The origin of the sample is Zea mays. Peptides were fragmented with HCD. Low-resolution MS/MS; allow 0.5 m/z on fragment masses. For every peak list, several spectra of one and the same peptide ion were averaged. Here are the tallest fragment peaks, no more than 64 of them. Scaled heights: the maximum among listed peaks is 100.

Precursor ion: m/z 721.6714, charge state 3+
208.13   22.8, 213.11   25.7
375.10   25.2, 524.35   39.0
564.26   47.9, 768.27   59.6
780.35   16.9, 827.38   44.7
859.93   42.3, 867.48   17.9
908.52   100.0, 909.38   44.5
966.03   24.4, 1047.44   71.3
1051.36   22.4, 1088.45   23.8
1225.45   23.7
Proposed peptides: {"SFLVSADM(ox)AHALHPNYMDK": "low, 55%"}
Peak identities: y(3)-H2O 375.10; b(8) 867.48; y(16) 2+ 908.52; y(9) 1088.45; y(10) 1225.45